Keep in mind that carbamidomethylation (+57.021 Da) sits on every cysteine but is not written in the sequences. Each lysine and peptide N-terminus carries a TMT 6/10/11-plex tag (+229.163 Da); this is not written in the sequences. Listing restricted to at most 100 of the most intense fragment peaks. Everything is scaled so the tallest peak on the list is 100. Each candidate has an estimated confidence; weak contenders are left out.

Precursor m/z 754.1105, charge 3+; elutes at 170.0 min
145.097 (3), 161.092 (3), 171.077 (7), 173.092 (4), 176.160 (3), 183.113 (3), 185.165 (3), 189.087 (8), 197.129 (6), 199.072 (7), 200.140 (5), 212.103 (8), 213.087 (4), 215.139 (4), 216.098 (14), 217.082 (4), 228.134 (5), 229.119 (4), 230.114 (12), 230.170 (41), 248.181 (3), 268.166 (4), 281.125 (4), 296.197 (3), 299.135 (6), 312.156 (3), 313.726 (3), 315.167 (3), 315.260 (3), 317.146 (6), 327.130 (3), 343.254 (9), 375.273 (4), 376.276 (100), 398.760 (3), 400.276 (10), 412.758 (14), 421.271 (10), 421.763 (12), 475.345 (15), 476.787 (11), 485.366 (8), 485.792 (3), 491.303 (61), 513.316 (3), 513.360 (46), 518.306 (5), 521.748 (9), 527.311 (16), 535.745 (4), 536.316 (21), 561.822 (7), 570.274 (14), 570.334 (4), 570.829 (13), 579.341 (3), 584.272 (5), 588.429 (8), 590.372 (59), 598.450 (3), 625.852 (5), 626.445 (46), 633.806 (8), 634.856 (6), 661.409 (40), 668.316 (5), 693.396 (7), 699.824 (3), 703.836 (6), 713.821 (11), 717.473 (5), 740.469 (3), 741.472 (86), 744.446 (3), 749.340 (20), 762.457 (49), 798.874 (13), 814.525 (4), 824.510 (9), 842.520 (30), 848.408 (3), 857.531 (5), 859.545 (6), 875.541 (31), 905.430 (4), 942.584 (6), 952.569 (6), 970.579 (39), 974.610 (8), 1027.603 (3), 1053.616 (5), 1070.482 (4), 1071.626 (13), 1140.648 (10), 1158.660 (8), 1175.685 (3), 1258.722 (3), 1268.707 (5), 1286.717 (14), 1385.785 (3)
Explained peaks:
y1 376.276
y2 491.303
y3 590.372
y4 661.409
y5 762.457
y6 875.541
y7 974.610
b1 343.254
b2 400.276
b3 513.360
b4 626.445
b5 741.472
b6 842.520
b7 970.579
b8 1071.626
b9 1158.660
b10 1286.717
b11 1385.785
y5-H2O 744.446
y6-H2O 857.531
b6-H2O 824.510
b7-H2O 952.569
b8-H2O 1053.616
b9-H2O 1140.648
b10-H2O 1268.707
a1 315.260
a3 485.366
a4 598.450
a6 814.525
a7 942.584
a10 1258.722
internal-TA-CO 145.097
internal-TS-CO 161.092
internal-TS-H2O 171.077
internal-TA 173.092
internal-TS 189.087
internal-LT-H2O 197.129
internal-DT-H2O 199.072
internal-QV-CO 200.140
internal-TQ-H2O 212.103
internal-LT 215.139
internal-SQ 216.098
internal-DT 217.082
internal-QV 228.134
internal-LD 229.119
internal-TQ 230.114
internal-QTS-H2O 299.135
internal-SQV 315.167
internal-QTS 317.146
tag ion 230.170
Rank 1: LGLLDTQTSQVLTAVDK [0.99]
Mods: only the fixed ones | Calculated monoisotopic mass: 2259.3092 Da | Error: +0.2 ppm | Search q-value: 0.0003 | From protein: Epiplakin (EPPK1, P58107) | Position in protein: 1382-1398 | Species: Homo sapiens | Observed mass: 2259.310 Da | Residues the ladder does not order: none

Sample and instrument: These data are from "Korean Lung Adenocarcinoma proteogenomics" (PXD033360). The biological source of the sample is Homo sapiens. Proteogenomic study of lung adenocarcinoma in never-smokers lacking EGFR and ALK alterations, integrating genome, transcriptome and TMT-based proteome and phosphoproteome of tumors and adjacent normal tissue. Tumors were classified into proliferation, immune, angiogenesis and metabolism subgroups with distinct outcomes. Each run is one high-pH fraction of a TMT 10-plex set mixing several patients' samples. Recorded for this sample: material: lung tissue; clinical group: never-smoker lung adenocarcinoma without EGFR or ALK alteration; extract: tryptic peptides, high-pH reversed-phase fraction, global proteome; fraction: 14. Cleaved with trypsin. For these measurements the instrument was Q Exactive and fragmentation was done by HCD.